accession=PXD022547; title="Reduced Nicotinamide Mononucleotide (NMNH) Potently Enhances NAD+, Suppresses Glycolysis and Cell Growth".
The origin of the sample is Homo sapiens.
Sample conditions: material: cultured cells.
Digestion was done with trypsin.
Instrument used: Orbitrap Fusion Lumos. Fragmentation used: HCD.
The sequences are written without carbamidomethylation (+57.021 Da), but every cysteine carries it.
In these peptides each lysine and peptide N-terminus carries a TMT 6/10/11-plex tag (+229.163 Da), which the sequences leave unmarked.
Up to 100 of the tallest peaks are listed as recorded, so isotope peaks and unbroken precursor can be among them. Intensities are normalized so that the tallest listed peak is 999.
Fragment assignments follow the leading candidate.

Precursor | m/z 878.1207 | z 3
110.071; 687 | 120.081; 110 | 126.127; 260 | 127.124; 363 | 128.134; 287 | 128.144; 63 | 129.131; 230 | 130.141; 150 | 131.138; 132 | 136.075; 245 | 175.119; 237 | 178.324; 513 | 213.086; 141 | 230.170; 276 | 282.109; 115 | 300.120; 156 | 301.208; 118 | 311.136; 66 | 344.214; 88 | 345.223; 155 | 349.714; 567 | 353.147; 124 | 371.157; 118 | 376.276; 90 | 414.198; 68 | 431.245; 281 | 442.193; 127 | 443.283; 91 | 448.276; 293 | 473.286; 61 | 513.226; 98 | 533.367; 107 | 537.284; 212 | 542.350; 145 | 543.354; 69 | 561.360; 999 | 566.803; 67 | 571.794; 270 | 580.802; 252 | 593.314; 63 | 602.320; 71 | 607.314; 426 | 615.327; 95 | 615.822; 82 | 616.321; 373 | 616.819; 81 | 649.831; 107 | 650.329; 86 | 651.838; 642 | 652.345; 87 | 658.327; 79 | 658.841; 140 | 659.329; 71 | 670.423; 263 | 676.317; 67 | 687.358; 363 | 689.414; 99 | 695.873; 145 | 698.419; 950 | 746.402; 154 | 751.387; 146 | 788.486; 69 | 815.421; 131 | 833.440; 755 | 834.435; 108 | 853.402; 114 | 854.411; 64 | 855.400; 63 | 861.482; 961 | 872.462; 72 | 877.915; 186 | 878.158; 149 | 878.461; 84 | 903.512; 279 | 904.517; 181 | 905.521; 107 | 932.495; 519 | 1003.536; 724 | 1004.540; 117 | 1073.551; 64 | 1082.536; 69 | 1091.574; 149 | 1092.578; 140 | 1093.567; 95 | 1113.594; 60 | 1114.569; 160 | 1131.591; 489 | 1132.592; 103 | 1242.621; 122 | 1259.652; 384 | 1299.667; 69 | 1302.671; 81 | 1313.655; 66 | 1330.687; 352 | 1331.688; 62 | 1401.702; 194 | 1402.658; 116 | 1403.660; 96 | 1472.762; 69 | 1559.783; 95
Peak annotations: y1 +R 175.119 | y3 +GL 345.223 | y4 +Q 473.286 | y6 +CL 746.402 | y7 +S 833.440 | y8 +V 932.495 | y9 +A 1003.536 | y10 +Q 1131.591 | y11 +Q 1259.652 | y12 +A 1330.687 | y14 +AA 1472.762 | y15 +S 1559.783 | b1 +A 301.208 | b2 +F 448.276 | b3 +L 561.360 | b4 +H 698.419 | b4²⁺ 349.714 | b5 +Y 861.482 | b5²⁺ 431.245 | b7 +PD 1073.551 | b7²⁺ 537.284 | b8²⁺ +S 580.802 | b9²⁺ +A 616.321 | b10 +A 1302.671 | b10²⁺ 651.838 | b11²⁺ +A 687.358 | b12²⁺ +Q 751.387 | b13²⁺ +Q 815.421 | y10-H2O 1113.594 | y10-NH3 1114.569 | y11-NH3 1242.621 | y12-NH3 1313.655 | b8-H2O²⁺ 571.794 | b9-H2O²⁺ 607.314 | a3 533.367 | a4 670.423 | int PD 213.086 | int PDS-H2O 282.109 | int PDS 300.120 | int PDSA 371.157 | int PDSAA 442.193 | Imm-H 110.071 | Imm-F 120.081 | Imm-Y 136.075 | whole tag 230.170 | reporter 126.127 | reporter 127.124 | reporter 128.134 | reporter 129.131 | reporter 130.141 | reporter 131.138 | b9²⁺ isotope 616.819 | b10²⁺ isotope 652.345 | y9 isotope 1004.540 | y10 isotope 1132.592 | y12 isotope 1331.688
Ranked matches:
- AFLHYPDSAAAQQAVSCLQGLR, probability 0.99
Mods: only the fixed ones | Molecular formula: C113[13C]4H183N32[15N]O34S | Error: -1.1 ppm | Share of listed intensity explained: 76% | Bond coverage: 18 of 21 | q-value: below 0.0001 | Source protein: Methenyltetrahydrofolate synthase domain-containing protein (MTHFSD, Q2M296) | Location: 345-366 | Taxon: Homo sapiens
Probably co-isolated: NVVFVDMGHSAYQVSVCAFNR [z=3] - b2 443.283 | b3 542.350 | b4 689.414 | b5 788.486 | y7 853.402 | b6 903.512 | b8 1091.574